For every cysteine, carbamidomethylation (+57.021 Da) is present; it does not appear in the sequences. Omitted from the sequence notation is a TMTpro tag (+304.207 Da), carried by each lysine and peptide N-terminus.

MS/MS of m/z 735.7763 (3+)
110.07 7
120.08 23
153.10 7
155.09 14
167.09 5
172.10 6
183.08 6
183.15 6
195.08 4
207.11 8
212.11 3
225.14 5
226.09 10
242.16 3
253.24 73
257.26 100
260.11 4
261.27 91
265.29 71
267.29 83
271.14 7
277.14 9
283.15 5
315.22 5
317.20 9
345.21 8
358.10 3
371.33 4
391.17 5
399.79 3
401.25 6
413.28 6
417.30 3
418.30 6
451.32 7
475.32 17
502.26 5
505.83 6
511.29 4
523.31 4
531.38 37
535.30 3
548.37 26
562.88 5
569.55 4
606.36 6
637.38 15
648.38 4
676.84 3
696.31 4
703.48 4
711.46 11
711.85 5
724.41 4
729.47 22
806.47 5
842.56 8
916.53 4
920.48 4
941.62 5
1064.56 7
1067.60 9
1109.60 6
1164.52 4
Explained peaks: 418.30: b1 | 451.32: y1 | 531.38: b2 | 637.38: y3 | 711.46: b4-H2O | 729.47: b4 | 842.56: b5 | 941.62: b6 | 1064.56: y7
Candidates:
1) LIPTLVSIMQAPADK (very likely, 90%)
Modifications: only the fixed ones; Molecular formula: C88[13C]14H175N19[15N]4O27S; Precursor error: -1.3 ppm; Share of listed intensity explained: 14%; Backbone bonds with an ion: 8 of 14; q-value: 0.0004; Observed mass: 2204.307 Da; Order not shown by the fragments: P3-T4, S7-I8, M9-P12, A13-D14

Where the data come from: Origin (species): Cricetulus griseus. Experimental condition: run type: fraction series; strain: CHO-K1 GS; material: cells; extract: tryptic peptides, high pH reversed-phase fraction; fraction: fraction 4. Digestion of the proteins employed trypsin. These spectra were measured on timsTOF Pro.